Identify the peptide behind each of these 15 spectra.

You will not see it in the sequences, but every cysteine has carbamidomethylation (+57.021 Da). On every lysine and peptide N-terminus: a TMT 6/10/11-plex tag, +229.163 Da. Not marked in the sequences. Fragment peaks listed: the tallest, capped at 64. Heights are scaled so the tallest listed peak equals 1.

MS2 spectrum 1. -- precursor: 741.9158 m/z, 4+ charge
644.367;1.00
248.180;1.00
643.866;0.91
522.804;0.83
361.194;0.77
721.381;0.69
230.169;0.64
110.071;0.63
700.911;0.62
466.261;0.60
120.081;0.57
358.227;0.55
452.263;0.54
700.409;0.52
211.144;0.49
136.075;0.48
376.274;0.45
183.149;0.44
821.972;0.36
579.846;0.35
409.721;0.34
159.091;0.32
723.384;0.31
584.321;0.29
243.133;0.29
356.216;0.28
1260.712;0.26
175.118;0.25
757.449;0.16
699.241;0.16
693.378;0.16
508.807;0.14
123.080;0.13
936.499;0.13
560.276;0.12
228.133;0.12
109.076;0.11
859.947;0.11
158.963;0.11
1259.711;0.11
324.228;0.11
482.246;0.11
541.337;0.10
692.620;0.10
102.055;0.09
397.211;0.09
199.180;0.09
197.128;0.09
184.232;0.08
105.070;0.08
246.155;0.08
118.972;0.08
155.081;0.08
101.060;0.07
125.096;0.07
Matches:
  QPEHPLILELLEPLLNVIQHSM[Oxidation]R, probability 0.90
Modified residues: oxidation on M22 | Explained intensity: 55% | Protein: Myb-binding protein 1A (Mybbp1a, Q7TPV4) | Species: Mus musculus | Order not shown by the fragments: P2-E3, L8-E9, L11-M22
Peak identities: immonium E 102.055, immonium H 110.071, y1 175.118, intact tag 230.169, PLI internal 324.228, ILE internal 356.216, b1 358.227, b4++ 361.194, b5++ 409.721, b6++ 466.261, y4-CH4SO 482.246, b7++ 522.804, b3 584.321, b9++ 643.866, b9++ M+1 644.367, b10++ 700.409, b10++ M+1 700.911, b4 721.381, y6-CH4SO 723.384, y8-CH4SO 936.499, y11-CH4SO 1259.711

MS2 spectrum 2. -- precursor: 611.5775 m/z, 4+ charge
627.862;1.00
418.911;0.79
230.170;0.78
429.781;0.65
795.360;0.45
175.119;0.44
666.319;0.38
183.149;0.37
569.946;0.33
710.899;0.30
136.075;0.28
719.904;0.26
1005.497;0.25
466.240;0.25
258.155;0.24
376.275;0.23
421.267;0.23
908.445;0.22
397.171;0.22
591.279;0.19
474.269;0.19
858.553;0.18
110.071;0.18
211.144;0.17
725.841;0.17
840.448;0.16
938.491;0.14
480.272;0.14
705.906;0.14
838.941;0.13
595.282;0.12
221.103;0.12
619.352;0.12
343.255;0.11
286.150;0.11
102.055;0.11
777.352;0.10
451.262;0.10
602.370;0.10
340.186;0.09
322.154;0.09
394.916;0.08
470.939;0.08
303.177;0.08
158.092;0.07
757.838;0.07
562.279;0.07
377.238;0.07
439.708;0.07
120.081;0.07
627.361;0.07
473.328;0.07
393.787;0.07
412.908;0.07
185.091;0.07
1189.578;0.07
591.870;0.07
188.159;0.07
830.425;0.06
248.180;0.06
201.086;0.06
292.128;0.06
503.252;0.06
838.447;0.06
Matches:
  KRDPPSDPSPLEAEYQR, probability 0.99
Modified residues: only the fixed ones | Explained intensity: 70% | Protein: Receptor-type tyrosine-protein phosphatase C (Ptprc, P06800) | Species: Mus musculus | Order not shown by the fragments: K1-D3, P4-D7
Peak identities: immonium E 102.055, immonium Y 136.075, y1-NH3 158.092, y1 175.119, PL-CO internal 183.149, PS internal 185.091, EA internal 201.086, PL internal 211.144, intact tag 230.170, y2-NH3 286.150, YQ internal 292.128, y2 303.177, PLE internal 340.186, DPPS internal 397.171, b7+++ 418.911, b3-NH3++ 421.267, b3++ 429.781, b8+++ 451.262, y3 466.240, b9+++ 480.272, y8++ 503.252, y4 595.282, b7-NH3++ 619.352, b7++ 627.862, y5 666.319, b9-H2O++ 710.899, b9++ 719.904, y6-H2O 777.352, y6 795.360, b3 858.553, y7 908.445, y8 1005.497, y10 1189.578

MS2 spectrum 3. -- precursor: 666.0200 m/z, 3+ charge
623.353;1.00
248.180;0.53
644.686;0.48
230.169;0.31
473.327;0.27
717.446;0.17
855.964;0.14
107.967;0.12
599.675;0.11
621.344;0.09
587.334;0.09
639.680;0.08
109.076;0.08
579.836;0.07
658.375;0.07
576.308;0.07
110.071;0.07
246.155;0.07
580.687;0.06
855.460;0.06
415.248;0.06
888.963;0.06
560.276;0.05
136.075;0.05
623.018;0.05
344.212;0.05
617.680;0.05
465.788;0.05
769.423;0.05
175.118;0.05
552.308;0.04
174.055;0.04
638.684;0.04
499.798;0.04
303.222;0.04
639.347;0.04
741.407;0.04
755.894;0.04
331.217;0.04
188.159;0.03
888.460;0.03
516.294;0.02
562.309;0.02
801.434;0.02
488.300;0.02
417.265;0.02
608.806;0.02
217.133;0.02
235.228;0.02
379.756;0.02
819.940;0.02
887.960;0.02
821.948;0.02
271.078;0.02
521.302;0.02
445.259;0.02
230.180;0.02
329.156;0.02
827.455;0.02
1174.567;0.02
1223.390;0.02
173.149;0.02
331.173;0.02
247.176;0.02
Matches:
  TNAAAM[Oxidation]NM[Oxidation]GRPFPK, probability 0.99
Modified residues: oxidation on M6 and oxidation on M8 | Explained intensity: 31% | Protein: La-related protein 4 (Larp4, Q8BWW4) | Species: Mus musculus | Order not shown by the fragments: M6-M8, G9-R10, P11-F12, P13-K14
Peak identities: intact tag 230.169, a1 303.222, b1 331.217, a2 417.265, b2 445.259, y6++ 465.788, y2 473.327, a3 488.300, b3 516.294, b4 587.334, p-CH4SO+++ 644.686, b5 658.375, y4 717.446, b6-CH4SO 741.407

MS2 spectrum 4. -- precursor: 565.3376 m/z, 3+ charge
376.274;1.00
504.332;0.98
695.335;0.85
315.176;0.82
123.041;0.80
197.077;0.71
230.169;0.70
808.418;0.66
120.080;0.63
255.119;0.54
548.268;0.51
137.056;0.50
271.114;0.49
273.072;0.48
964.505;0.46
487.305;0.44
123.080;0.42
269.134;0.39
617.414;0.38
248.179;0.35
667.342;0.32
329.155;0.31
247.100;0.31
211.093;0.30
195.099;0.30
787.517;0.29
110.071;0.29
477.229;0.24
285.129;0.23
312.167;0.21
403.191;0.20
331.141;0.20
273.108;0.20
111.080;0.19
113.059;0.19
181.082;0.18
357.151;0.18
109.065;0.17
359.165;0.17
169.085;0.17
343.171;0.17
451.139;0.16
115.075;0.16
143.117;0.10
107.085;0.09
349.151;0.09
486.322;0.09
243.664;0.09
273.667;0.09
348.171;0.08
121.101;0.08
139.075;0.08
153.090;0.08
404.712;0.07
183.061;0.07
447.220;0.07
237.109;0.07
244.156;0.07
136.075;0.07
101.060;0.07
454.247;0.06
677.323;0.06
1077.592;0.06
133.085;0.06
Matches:
  GCTFLVGLIQK, probability 0.99
Modified residues: only the fixed ones | Explained intensity: 40% | Order not shown by the fragments: G1-C2
Peak identities: immonium F 120.080, intact tag 230.169, y2-NH3++ 244.156, y1 376.274, b2 447.220, y2-H2O 486.322, y2-NH3 487.305, y2 504.332, b3 548.268, y3 617.414, a4 667.342, b4-H2O 677.323, b4 695.335, y5 787.517, b5 808.418, b7 964.505, b8 1077.592

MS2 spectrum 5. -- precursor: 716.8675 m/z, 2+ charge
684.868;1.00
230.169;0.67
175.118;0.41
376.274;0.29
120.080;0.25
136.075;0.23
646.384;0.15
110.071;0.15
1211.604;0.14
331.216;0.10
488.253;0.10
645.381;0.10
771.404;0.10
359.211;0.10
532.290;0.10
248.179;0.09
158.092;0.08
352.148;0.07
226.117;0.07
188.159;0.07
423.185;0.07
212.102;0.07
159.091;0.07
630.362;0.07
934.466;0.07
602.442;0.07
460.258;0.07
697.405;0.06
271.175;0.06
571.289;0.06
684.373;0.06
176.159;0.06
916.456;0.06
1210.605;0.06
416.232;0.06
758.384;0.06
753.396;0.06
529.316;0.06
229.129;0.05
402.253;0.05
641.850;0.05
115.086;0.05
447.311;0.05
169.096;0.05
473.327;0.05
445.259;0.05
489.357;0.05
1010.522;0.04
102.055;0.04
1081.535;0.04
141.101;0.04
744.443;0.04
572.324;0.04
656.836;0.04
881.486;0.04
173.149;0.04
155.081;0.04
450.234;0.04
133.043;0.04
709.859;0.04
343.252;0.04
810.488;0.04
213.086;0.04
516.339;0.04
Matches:
  EEM[Oxidation]ISYFLR, probability 0.90
Modified residues: oxidation on M3 | Explained intensity: 54% | Protein: RAS guanyl-releasing protein 2 (Rasgrp2, Q9QUG9) | Species: Mus musculus | Order not shown by the fragments: M3-L8
Peak identities: immonium E 102.055, immonium F 120.080, immonium Y 136.075, y1-NH3 158.092, y1 175.118, intact tag 230.169, y2-NH3 271.175, a1 331.216, b1 359.211, a2 460.258, b2 488.253, b3-CH4SO 571.289, b4-CH4SO 684.373, p-CH4SO++ 684.868, b5-CH4SO 771.404, y7-CH4SO 881.486, b6-CH4SO 934.466, b7-CH4SO 1081.535

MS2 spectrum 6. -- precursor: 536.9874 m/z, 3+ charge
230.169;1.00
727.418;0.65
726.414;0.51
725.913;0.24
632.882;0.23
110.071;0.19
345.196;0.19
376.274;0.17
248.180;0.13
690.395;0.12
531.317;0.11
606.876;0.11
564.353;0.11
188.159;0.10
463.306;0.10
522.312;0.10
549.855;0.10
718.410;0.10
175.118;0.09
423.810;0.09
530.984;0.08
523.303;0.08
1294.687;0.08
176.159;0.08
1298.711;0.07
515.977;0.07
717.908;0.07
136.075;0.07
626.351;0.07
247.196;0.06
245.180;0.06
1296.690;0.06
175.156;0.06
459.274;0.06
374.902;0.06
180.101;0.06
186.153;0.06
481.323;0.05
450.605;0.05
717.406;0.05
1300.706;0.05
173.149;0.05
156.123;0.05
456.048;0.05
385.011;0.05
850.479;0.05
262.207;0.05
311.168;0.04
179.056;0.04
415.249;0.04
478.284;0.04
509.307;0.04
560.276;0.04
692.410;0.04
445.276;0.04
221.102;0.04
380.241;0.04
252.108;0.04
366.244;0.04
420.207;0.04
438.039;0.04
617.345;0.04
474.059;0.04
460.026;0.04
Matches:
  DGKGTQTSK, probability 0.99
Modified residues: only the fixed ones | Explained intensity: 34% | Protein: Non-SMC condensin I complex, subunit G (Ncapg, E9PWG6) | Species: Mus musculus | Order not shown by the fragments: G2-K3, G4-T5
Peak identities: intact tag 230.169, b1 345.196, y1 376.274, b3++ 380.241, b5++ 459.274, y2 463.306, b6++ 523.303, p-H2O+++ 530.984, p-NH3+++ 531.317, y3 564.353, b8++ 617.345, y8++ 632.882, y4 692.410, y6 850.479

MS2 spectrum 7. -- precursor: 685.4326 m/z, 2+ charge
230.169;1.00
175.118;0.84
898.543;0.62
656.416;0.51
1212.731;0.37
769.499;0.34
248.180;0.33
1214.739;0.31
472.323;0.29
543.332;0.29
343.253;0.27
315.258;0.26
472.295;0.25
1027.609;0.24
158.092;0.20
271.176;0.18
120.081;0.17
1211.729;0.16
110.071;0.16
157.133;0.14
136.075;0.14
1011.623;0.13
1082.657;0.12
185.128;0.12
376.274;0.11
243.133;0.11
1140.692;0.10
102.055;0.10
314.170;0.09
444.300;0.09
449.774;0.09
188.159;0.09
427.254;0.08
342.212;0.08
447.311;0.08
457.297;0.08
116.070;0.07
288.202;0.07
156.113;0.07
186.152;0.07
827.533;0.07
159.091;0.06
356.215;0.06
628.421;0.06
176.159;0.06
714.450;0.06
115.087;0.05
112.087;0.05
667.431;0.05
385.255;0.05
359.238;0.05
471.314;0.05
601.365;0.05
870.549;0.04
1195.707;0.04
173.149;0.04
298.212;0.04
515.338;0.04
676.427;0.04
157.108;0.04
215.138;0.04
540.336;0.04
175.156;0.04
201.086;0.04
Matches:
  LEALLELALR, probability 0.99
Modified residues: only the fixed ones | Explained intensity: 71% | Protein: Gamma-tubulin complex component 2 (Tubgcp2, Q921G8) | Species: Mus musculus | Order not shown by the fragments: none
Peak identities: immonium E 102.055, immonium R-NH3 112.087, y1-H2O 157.108, AL-CO internal 157.133, y1-NH3 158.092, y1 175.118, AL internal 185.128, EA internal 201.086, LE-CO internal 215.138, intact tag 230.169, LE internal 243.133, y2-NH3 271.176, y2 288.202, ALL internal 298.212, EAL internal 314.170, a1 315.258, y3-NH3 342.212, b1 343.253, LLE internal 356.215, y3 359.238, EALL internal 427.254, a2 444.300, b2 472.295, y4 472.323, a3 515.338, b3 543.332, y5 601.365, a4 628.421, b4 656.416, p-H2O++ 676.427, y6 714.450, b5 769.499, y7 827.533, a6 870.549, b6 898.543, b7 1011.623, y9 1027.609, b8 1082.657

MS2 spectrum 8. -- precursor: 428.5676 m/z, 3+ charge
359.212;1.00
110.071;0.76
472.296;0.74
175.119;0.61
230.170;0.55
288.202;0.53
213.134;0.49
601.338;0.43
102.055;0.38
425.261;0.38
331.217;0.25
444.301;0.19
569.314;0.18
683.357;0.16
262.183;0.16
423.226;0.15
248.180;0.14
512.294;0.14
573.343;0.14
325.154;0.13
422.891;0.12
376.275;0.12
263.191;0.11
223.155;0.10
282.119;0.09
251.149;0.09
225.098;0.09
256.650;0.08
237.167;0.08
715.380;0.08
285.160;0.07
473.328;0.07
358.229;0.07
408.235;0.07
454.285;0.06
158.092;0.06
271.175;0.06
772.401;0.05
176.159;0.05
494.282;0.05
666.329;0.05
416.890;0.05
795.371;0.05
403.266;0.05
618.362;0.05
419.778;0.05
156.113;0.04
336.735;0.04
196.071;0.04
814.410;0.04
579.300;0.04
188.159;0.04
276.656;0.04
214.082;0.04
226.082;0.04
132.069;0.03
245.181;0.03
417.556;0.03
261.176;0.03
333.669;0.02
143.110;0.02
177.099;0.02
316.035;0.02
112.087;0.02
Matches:
  ELENGSHIR, probability 0.99
Modified residues: only the fixed ones | Explained intensity: 83% | Protein: DNA replication licensing factor MCM3 (Mcm3, P25206) | Species: Mus musculus | Order not shown by the fragments: none
Peak identities: immonium E 102.055, immonium H 110.071, immonium R-NH3 112.087, y1-NH3 158.092, y1 175.119, y3++ 213.134, HI-CO internal 223.155, SH internal 225.098, intact tag 230.170, HI internal 251.149, y4++ 256.650, y2-NH3 271.175, GSH internal 282.119, y5++ 285.160, y2 288.202, a1 331.217, y6-NH3++ 333.669, b1 359.212, y3-NH3 408.235, p-NH3+++ 422.891, p-NH3+++ M+1 423.226, y3 425.261, a2 444.301, b2-H2O 454.285, b2 472.296, y4-H2O 494.282, y4 512.294, y5 569.314, a3 573.343, b3 601.338, y6-NH3 666.329, y6 683.357, b4 715.380, b5 772.401, y7-NH3 795.371

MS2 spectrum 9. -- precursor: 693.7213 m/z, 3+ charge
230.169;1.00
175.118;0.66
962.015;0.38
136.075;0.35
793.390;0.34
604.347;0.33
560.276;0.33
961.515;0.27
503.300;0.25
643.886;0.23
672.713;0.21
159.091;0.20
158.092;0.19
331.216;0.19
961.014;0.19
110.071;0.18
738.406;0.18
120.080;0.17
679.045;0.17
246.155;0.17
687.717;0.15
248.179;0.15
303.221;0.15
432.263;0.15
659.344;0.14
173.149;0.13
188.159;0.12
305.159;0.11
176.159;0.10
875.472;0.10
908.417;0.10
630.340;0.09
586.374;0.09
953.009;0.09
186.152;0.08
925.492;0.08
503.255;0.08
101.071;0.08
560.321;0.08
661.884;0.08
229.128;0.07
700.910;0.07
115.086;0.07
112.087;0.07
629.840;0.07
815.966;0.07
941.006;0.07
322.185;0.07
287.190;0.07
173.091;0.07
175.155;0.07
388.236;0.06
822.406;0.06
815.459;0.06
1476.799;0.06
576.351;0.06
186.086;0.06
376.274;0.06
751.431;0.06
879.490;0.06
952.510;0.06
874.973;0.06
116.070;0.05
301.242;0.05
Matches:
  TTATPLKDNTQQFR, probability 0.99
Modified residues: only the fixed ones | Explained intensity: 52% | Protein: Protein NPAT (Npat, Q8BMA5) | Species: Mus musculus | Order not shown by the fragments: P5-K7
Peak identities: immonium Q 101.071, immonium R-NH3 112.087, immonium F 120.080, y1-NH3 158.092, y1 175.118, intact tag 230.169, a1 303.221, y2-NH3 305.159, y2 322.185, b1 331.216, b2 432.263, b3 503.300, a4 576.351, b7++ 586.374, b4 604.347, b8++ 643.886, p-H2O+++ 687.717, b9++ 700.910, y10++ 738.406, b10++ 751.431, y6 793.390, b11++ 815.459, b11++ M+1 815.966, y13++ 874.973, y13++ M+1 875.472, b12++ 879.490, y7 908.417

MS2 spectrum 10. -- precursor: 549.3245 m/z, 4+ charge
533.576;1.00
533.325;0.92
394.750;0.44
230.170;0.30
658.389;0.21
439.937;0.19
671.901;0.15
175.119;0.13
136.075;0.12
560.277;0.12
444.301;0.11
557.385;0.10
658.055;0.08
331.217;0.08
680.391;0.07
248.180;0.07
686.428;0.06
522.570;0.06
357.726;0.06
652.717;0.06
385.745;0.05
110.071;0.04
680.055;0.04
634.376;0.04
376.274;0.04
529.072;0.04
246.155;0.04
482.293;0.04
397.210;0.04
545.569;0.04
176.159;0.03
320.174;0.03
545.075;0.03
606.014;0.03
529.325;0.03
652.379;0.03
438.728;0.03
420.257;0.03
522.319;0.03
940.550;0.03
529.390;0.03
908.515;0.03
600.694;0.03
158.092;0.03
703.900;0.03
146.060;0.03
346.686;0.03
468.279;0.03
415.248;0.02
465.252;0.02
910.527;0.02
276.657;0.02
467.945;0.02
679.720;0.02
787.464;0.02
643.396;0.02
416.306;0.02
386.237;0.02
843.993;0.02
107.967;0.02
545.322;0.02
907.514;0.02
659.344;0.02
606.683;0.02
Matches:
  TIIETM[Oxidation]KDQQKR, probability 0.99
Modified residues: oxidation on M6 | Explained intensity: 58% | Protein: SH3 domain-containing kinase-binding protein 1 (Sh3kbp1, Q8R550) | Species: Mus musculus | Order not shown by the fragments: T5-D8, Q9-K11
Peak identities: y1-NH3 158.092, y1 175.119, intact tag 230.170, b1 331.217, y4-NH3++ 386.237, y4++ 394.750, a2 416.306, b2 444.301, a3 529.390, p-CH4SO++++ 533.325, p-CH4SO++++ M+1 533.576, b3 557.385, b4 686.428, b8++ 703.900

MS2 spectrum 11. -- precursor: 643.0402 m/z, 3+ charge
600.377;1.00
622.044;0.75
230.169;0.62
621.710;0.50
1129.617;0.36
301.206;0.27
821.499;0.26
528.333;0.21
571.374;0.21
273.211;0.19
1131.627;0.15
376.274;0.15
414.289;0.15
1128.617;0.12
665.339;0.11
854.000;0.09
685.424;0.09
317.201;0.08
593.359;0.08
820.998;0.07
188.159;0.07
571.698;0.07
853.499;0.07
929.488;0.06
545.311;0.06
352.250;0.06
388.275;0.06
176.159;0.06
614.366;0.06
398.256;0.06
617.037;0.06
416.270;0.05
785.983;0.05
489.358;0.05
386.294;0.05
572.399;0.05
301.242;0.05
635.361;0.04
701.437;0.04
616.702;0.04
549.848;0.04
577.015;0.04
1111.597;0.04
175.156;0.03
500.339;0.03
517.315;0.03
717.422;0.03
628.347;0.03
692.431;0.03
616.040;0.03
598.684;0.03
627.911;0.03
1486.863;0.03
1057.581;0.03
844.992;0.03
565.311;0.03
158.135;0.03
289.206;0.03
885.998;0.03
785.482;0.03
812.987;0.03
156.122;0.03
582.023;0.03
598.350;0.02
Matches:
  SVEM[Oxidation]LKEM[Oxidation]IK, probability 0.90
Modified residues: oxidation on M4 and oxidation on M8 | Explained intensity: 35% | Protein: Pyruvate kinase PKM (Pkm, P52480) | Species: Mus musculus | Order not shown by the fragments: M4-M8
Peak identities: intact tag 230.169, a1 289.206, b1 317.201, y1 376.274, a2 388.275, b2-H2O 398.256, b2 416.270, y2 489.358, a3 517.315, b3 545.311, y3-CH4SO 572.399, p-CH4SO+++ 621.710, p-CH4SO+++ M+1 622.044, b4-CH4SO 628.347, y4-CH4SO 701.437

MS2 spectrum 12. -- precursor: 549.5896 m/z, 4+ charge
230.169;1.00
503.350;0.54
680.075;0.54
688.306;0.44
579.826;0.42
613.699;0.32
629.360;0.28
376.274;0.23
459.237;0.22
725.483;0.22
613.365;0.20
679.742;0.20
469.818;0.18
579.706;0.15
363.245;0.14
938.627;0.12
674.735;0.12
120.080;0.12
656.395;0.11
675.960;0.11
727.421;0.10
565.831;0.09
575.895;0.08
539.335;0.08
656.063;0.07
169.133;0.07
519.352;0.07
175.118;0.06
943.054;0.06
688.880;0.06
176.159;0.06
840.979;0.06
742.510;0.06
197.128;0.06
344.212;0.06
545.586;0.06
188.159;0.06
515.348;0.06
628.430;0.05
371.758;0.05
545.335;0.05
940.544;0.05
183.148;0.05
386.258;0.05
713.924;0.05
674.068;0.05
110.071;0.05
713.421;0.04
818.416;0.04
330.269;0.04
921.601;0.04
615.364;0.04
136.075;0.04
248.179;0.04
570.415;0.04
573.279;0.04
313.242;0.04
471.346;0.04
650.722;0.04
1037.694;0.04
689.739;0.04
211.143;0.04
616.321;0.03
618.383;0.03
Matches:
  NDNDLKVPVPLRK, probability 0.99
Modified residues: only the fixed ones | Explained intensity: 61% | Protein: Serine/threonine-protein kinase 10 (Stk10, O55098) | Species: Mus musculus | Order not shown by the fragments: L5-K6, P8-V9, P10-R12
Peak identities: VP-CO internal 169.133, PL-CO internal 183.148, VP internal 197.128, PL internal 211.143, intact tag 230.169, b1 344.212, y4-NH3++ 363.245, y4++ 371.758, y1 376.274, b2 459.237, y6++ 469.818, LK internal 471.346, y9+++ 503.350, y2-NH3 515.348, y7++ 519.352, p-NH3++++ 545.335, p-NH3++++ M+1 545.586, LKV internal 570.415, b3 573.279, y11+++ 579.706, b6++ 579.826, y3-NH3 628.430, b7++ 629.360, b4 688.306, y4-NH3 725.483, b9++ 727.421, y4 742.510, y6-NH3 921.601, y6 938.627, y7 1037.694

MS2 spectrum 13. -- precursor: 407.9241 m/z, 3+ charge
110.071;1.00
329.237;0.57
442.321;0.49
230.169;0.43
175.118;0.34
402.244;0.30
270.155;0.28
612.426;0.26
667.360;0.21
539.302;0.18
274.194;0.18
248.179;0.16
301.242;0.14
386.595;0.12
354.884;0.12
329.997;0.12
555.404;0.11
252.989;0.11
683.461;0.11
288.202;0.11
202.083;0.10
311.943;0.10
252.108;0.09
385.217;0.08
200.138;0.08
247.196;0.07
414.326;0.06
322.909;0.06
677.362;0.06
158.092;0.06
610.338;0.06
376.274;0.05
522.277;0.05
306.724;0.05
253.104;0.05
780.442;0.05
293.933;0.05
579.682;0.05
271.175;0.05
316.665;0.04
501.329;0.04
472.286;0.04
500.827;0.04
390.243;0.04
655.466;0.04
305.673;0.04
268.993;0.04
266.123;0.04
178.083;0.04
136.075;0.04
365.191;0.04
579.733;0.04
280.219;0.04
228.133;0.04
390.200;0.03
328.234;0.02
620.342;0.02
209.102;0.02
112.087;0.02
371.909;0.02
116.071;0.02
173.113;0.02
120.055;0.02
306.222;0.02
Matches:
  VILGAHNIR, probability 0.99
Modified residues: only the fixed ones | Explained intensity: 72% | Protein: Granzyme F (Gzmf, P08883) | Species: Mus musculus | Order not shown by the fragments: none
Peak identities: immonium H 110.071, immonium R-NH3 112.087, y1-NH3 158.092, y1 175.118, NI-CO internal 200.138, AH internal 209.102, NI internal 228.133, intact tag 230.169, HN internal 252.108, GAH internal 266.123, y4++ 270.155, y2-NH3 271.175, y2 288.202, a1 301.242, y5++ 305.673, b1 329.237, HNI internal 365.191, y3-NH3 385.217, y3 402.244, a2 414.326, b2 442.321, y4-NH3 522.277, y4 539.302, b3 555.404, y5 610.338, b4 612.426, a5 655.466, y6 667.360, b5 683.461, y7 780.442

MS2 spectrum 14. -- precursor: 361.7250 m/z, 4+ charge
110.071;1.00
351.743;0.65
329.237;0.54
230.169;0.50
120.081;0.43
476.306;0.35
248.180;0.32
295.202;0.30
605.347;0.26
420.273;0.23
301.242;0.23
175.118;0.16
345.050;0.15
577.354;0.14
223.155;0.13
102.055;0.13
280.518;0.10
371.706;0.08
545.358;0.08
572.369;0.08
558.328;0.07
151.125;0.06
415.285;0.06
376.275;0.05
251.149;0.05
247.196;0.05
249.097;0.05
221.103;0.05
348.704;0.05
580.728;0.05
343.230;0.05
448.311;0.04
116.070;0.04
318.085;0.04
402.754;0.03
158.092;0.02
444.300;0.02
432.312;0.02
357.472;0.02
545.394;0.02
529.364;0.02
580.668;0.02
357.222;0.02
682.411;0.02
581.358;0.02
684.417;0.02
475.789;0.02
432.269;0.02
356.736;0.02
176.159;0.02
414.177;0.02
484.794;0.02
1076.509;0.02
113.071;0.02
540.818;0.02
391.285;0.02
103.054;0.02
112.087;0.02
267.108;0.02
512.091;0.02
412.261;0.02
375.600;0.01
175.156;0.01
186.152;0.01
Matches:
  VFEHIGKR, probability 0.99
Modified residues: only the fixed ones | Explained intensity: 81% | Order not shown by the fragments: G6-K7
Peak identities: immonium E 102.055, immonium H 110.071, immonium R-NH3 112.087, immonium F 120.081, y1-NH3 158.092, y1 175.118, HI-CO internal 223.155, intact tag 230.169, EH-H2O internal 249.097, HI internal 251.149, EH internal 267.108, y5+++ 280.518, y3++ 295.202, a1 301.242, b1 329.237, y4-NH3++ 343.230, y4++ 351.743, p-H2O++++ 357.222, p-NH3++++ 357.472, b4++ 371.706, FEH internal 414.177, GK internal 415.285, y5++ 420.273, a2 448.311, y6-H2O++ 475.789, b2 476.306, y6++ 484.794, y7++ 558.328, y3-NH3 572.369, a3 577.354, b3 605.347

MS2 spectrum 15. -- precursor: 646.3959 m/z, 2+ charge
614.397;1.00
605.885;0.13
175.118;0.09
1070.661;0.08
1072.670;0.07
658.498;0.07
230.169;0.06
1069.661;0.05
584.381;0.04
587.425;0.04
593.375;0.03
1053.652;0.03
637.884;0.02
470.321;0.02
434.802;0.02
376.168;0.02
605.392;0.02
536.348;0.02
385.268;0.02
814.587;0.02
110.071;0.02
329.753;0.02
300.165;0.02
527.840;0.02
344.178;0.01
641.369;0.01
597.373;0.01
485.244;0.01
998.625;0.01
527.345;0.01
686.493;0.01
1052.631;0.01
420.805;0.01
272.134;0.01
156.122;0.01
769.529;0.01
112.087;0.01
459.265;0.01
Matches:
  KVM[Oxidation]VANR, probability 0.90
Modified residues: oxidation on M3 | Explained intensity: 65% | Order not shown by the fragments: V4-N6
Peak identities: immonium R-NH3 112.087, y1 175.118, intact tag 230.169, y2-NH3 272.134, y4 459.265, b1 587.425, p-CH4SO++ 614.397, p-NH3++ 637.884, y6-CH4SO 641.369, a2 658.498, b2 686.493, b3-CH4SO 769.529

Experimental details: Sample: Mus musculus. Recorded for this sample: material: CD4+ T cell blasts; extract: streptavidin affinity purification; mixed: p110δ-AviTag vs control pull-down, unstimulated vs TCR-stimulated. Digestion was done with trypsin. The fragmentation method was HCD, and the measurements were made on Q Exactive Plus.